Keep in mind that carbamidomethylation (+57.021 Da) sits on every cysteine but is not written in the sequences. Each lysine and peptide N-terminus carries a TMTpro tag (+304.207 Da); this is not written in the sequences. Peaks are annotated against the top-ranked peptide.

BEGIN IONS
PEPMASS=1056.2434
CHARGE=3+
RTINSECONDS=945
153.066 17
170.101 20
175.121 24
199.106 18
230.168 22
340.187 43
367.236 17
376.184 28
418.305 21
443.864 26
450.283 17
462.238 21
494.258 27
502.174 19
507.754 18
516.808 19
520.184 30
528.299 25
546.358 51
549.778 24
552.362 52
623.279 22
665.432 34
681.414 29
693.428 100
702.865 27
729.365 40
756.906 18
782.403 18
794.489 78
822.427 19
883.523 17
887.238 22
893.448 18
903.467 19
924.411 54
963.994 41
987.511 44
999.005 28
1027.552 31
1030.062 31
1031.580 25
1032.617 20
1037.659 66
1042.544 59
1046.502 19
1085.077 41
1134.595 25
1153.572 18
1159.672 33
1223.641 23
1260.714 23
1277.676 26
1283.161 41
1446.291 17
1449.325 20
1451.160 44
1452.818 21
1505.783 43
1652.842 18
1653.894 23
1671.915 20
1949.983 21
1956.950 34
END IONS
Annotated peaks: 552.362 y2 +TK; 681.414 y3 +E; 794.489 y4 +L; 1159.672 y7 +DHI; 1260.714 y8 +T; 418.305 b1 +I; 546.358 b2 +Q; 693.428 b3 +F; 1032.617 b6 +PIE; 665.432 a3; 340.187 int PIE
Peptide call: IQFPIEMSM[Oxidation]PWILTDHILETK [low]; or IQFPIEM[Oxidation]SMPWILTDHILETK [low]
These differ only in where the modification sits.

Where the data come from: The sample was sourced from Homo sapiens. Sample details: run type: fraction series; material: spinal cord tissue; extract: high-pH reversed-phase peptide fraction; fraction: 25. Peptides were generated by digestion with trypsin. Precursors were fragmented using HCD; instrument: Orbitrap Astral.